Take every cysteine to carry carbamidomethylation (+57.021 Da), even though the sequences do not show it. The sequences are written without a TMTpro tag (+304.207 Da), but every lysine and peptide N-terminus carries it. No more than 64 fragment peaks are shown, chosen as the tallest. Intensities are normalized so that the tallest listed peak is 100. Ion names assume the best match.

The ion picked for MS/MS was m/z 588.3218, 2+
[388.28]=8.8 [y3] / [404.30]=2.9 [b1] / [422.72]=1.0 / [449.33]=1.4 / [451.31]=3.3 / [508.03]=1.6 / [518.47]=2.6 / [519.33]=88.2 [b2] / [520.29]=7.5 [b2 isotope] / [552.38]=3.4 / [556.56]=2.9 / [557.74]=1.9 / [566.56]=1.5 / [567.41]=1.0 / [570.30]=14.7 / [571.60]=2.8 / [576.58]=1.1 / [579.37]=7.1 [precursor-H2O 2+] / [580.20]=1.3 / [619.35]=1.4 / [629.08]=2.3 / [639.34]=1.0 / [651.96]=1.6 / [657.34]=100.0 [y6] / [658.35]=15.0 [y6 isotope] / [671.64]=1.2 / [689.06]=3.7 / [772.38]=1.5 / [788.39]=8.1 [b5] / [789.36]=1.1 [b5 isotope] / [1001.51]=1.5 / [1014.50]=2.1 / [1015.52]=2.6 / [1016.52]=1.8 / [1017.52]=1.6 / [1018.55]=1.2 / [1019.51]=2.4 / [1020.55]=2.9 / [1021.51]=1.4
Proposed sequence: VDPGDNVR (prob. 0.95)
Elemental formula: C43[13C]7H83N13[15N]2O17
Theoretical neutral mass: 1174.6267 Da
Share of listed intensity explained: 77%
Backbone bonds with an ion: 3 of 7
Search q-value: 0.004

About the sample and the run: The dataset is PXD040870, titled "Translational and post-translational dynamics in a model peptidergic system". organism=Rattus norvegicus. Recorded for this sample: strain: Sprague Dawley; material: supraoptic nucleus (neuronal cell bodies); group: treatments mixed within TMT plex: control and 48 h water deprivation; fraction: 13. Cleaved with trypsin. Fragment spectra were generated by CID and measured on Orbitrap Fusion Lumos. Fragment m/z values are accurate only to about 0.5.